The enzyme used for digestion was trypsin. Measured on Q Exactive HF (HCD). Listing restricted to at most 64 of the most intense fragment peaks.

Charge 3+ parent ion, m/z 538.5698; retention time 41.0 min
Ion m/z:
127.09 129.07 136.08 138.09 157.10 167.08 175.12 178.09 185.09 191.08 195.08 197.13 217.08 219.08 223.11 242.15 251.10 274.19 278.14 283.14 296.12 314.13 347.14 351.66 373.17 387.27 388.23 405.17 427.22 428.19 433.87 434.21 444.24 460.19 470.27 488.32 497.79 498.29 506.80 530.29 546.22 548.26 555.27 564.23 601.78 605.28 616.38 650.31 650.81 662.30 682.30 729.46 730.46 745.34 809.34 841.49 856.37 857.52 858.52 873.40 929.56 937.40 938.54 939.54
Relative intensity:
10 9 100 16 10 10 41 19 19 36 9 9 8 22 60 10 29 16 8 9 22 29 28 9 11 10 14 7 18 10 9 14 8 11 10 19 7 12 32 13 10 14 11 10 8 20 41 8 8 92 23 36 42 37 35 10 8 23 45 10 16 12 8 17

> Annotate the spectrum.
175.12 (y1), 274.19 (y2), 388.23 (y3), 548.26 (y4), 605.28 (y5), 662.30 (y6), 809.34 (y7), 405.17 (y7^2), 937.40 (y8), 682.30 (y12^2), 251.10 (b2), 564.23 (b5), 745.34 (y7-CH4SO), 373.17 (y7-CH4SO^2), 873.40 (y8-CH4SO), 650.31 (y12-CH4SO^2), 546.22 (b5-H2O), 223.11 (a2), 296.12 (int(PSE-H2O)), 314.13 (int(PSE)), 427.22 (int(PSEL)), 555.27 (int(PSELQ)), 136.08 (Y immonium), 650.81 (y12-CH4SO^2 isotope)

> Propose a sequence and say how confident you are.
{"YSPSELQM[Oxidation]GGC[Carbamidomethyl]NVR": 0.99}

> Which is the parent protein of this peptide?
Putative secreted metalloprotease (NVIE_007800, A0A060HEA4), residues 98 to 111.

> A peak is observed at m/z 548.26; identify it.
m/z 548.26 is y4: the last 4 residues (CNVR), charge 1+.

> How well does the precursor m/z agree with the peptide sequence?
Calculated m/z 538.5731 implies an error of -6.1 ppm.